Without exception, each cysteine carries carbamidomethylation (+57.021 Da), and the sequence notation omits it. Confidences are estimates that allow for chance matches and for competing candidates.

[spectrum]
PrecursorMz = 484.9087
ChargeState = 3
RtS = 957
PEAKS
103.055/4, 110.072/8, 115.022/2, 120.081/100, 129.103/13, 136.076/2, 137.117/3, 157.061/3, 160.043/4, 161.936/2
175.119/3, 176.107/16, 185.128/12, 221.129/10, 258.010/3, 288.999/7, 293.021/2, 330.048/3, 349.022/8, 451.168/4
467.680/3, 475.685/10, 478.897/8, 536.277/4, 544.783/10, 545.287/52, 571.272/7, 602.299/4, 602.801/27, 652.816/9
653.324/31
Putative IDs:
#1 FTDTR(+10)K(+8)DEQER(+10)	high
PTMs: a heavy SILAC label on R5, a heavy SILAC label on K6 and a heavy SILAC label on R11 | Formula: C40[13C]18H93N9[15N]10O23 | Calculated mass: 1451.6999 Da | Mass error: +3.0 ppm | Share of listed intensity explained: 65% | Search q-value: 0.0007 | Measured neutral mass: 1451.704 Da | Stretches of unproven order: T4-D7, E8-E10
Peak annotations: [(120.081, "imm F"), (185.128, "y1"), (221.129, "a2"), (536.277, "y8-H2O 2+"), (545.287, "y8 2+"), (571.272, "y4"), (602.801, "y9 2+"), (653.324, "y10 2+")]

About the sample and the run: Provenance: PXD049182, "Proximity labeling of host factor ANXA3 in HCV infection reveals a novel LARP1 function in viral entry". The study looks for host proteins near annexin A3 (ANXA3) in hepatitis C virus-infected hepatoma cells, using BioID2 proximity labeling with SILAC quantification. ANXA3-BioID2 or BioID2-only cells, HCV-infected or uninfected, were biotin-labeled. Conditions of this sample: organism: Homo sapiens; hepatitis C virus; strain: Huh7.5; material: cell lysate streptavidin pull-down; extract: biotinylated proteins, streptavidin enrichment, in-gel trypsin digest. Cleaved with trypsin. MS instrument: Q Exactive | fragmentation: HCD.